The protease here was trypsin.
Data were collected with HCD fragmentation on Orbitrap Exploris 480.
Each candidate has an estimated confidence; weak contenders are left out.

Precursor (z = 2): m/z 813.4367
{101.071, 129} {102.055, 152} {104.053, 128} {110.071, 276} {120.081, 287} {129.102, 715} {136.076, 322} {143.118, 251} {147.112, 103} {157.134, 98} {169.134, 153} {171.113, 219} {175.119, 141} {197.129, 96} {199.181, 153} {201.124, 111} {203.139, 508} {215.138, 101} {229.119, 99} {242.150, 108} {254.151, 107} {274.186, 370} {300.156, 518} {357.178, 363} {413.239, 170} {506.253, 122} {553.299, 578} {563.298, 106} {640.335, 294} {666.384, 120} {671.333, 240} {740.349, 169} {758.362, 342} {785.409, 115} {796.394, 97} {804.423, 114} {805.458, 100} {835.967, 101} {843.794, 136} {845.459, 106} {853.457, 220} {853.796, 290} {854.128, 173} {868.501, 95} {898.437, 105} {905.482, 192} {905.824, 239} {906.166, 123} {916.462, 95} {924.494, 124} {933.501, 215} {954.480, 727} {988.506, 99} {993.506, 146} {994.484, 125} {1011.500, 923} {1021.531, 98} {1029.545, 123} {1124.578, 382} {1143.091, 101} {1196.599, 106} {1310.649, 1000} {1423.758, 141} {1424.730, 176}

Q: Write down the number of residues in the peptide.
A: 16 residues in total.

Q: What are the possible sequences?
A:
* LGLEEESPVGLADLIA (0.98)

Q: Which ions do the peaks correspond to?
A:
203.14  y2+
171.11  b2+
413.24  b4+
671.33  b6+
758.36  b7+
954.48  b9+
1011.50  b10+
1124.58  b11+
1310.65  b13+
740.35  b7-H2O+
143.12  a2+
804.42  p-H2O++
242.15  internal GLA
254.15  internal PVG
300.16  internal GLE
357.18  internal GLAD
553.30  internal PVGLAD
102.06  imm E

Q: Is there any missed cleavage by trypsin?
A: None.

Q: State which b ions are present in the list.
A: b2, b4, b6, b7, b9, b10, b11 and b13.

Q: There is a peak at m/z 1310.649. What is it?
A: For m/z 1310.649, the assignment is b13+: the first 13 residues (LGLEEESPVGLAD), charge 1+.

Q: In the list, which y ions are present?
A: y2.